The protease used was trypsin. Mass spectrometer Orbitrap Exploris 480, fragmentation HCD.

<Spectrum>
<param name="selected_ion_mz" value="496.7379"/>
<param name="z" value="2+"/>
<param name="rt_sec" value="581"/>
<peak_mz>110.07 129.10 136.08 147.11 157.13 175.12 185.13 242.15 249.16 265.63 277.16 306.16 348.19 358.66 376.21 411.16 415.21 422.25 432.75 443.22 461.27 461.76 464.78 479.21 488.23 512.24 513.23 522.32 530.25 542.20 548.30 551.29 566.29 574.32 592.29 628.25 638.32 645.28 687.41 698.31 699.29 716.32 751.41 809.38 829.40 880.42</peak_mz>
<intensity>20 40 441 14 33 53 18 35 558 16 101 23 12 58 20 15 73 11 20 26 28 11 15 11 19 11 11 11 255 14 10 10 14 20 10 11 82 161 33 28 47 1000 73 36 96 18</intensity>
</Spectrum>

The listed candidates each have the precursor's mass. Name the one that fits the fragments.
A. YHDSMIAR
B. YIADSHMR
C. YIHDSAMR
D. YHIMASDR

Pick B, YIADSHMR.

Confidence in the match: 99%
Peak identities: 175.12 [y1], 306.16 [y2], 443.22 [y3], 530.25 [y4], 265.63 [y4 2+], 645.28 [y5], 716.32 [y6], 358.66 [y6 2+], 829.40 [y7], 415.21 [y7 2+], 277.16 [b2], 348.19 [b3], 512.24 [y4-H2O], 513.23 [y4-NH3], 628.25 [y5-NH3], 698.31 [y6-H2O], 699.29 [y6-NH3], 249.16 [a2], 488.23 [precursor-NH3 2+], 157.13 [internal-IA-CO], 185.13 [internal-IA], 411.16 [internal-ADSH], 110.07 [imm. H], 136.08 [imm. Y]
Likely co-fragmented peptide: AGILSEM[Oxidation]KK [z=2] - 147.11 [y1], 242.15 [b3], 422.25 [y3], 551.29 [y4], 638.32 [y5], 751.41 [y6]